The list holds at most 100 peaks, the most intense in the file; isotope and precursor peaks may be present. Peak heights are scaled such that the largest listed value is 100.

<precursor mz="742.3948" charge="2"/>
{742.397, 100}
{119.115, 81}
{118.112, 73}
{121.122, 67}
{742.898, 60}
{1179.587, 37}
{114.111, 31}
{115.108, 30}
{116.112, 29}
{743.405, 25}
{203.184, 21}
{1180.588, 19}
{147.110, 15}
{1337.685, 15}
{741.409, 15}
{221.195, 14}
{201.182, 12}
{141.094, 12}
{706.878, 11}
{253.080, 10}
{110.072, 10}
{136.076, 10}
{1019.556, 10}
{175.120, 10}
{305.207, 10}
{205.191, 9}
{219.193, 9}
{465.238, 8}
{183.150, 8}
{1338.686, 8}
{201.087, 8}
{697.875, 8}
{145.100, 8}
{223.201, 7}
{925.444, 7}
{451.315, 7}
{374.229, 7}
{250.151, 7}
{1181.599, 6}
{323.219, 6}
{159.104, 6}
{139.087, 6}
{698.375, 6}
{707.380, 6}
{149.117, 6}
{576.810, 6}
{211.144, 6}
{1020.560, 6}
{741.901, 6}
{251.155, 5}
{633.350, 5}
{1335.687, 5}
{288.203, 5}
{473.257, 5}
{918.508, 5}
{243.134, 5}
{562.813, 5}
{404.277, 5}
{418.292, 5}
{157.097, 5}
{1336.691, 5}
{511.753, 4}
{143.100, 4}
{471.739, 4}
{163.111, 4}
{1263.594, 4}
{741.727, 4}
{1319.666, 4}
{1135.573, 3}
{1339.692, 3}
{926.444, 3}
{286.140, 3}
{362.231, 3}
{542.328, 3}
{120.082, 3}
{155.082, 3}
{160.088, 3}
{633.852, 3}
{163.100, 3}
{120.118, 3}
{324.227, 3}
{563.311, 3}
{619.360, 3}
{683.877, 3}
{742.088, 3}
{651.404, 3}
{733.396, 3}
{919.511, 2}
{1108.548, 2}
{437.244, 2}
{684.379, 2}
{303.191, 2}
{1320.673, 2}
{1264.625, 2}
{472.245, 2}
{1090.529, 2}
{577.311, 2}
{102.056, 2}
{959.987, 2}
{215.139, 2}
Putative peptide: (+304.21)-C(+57.02)TGYRPILEA
Conf.: 99%
Mods: an iTRAQ 8-plex tag on the N-terminus and carbamidomethylation on C1; Chemical formula: C58[13C]7H106N17[15N]O19S; Matched intensity: 57%; Bond coverage: 6 of 9; Precursor neutral mass: 1482.775 Da; Termini: one end was not made by the enzyme; Residues the ladder does not order: G3-R5, P6-I7
Peak annotations:
742.40,precursor 2+
119.12,reporter
118.11,reporter
121.12,reporter
742.90,precursor 2+ M+1
114.11,reporter
115.11,reporter
116.11,reporter
743.41,precursor 2+ M+2
136.08,immonium Y
1019.56,y9
465.24,b1
201.09,y2-H2O
697.88,b9 2+
925.44,b5-NH3
698.38,b9 2+ M+1
576.81,b7 2+
1020.56,y9 M+1
633.35,b8 2+
918.51,y8
511.75,b6-NH3 2+
471.74,b5 2+
1135.57,b7-NH3
926.44,b5-NH3 M+1
542.33,y5
633.85,b8 2+ M+1
120.12,reporter
733.40,precursor-H2O 2+
919.51,y8 M+1
437.24,a1
472.25,b5 2+ M+1
577.31,b7 2+ M+1
102.06,immonium E

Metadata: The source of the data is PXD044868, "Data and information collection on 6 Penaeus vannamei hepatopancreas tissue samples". Species: Penaeus vannamei. The sample: material: hepatopancreas; treatment: white spot syndrome virus infection; time: 12 h post infection. The sample was digested using trypsin. Spectrometer: Q Exactive HF.